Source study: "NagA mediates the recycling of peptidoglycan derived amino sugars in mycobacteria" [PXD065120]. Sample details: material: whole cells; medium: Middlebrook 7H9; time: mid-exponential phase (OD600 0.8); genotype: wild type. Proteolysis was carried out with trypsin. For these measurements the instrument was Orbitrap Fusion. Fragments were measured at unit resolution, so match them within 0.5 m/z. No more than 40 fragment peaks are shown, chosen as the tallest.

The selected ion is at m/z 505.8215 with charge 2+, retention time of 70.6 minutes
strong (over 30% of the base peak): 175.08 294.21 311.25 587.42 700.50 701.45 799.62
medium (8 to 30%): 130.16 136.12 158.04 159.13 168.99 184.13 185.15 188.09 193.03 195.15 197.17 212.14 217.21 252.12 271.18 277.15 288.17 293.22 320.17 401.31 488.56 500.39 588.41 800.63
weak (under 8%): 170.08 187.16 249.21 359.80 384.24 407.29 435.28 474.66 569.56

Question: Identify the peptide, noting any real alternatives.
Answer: NPVLSVLIR
Confidence: high, 99%

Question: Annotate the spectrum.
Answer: 158.04 -> y1-NH3, 175.08 -> y1, 184.13 -> a2, 195.15 -> b2-NH3, 212.14 -> b2, 271.18 -> y2-NH3, 288.17 -> y2, 293.22 -> b3-H2O, 294.21 -> b3-NH3 or y5(2+), 311.25 -> b3, 384.24 -> y3-NH3, 401.31 -> y3, 407.29 -> b4-NH3, 500.39 -> y4, 587.42 -> y5, 588.41 -> y5 isotope, 700.50 -> y6, 701.45 -> y6 isotope, 799.62 -> y7, 800.63 -> y7 isotope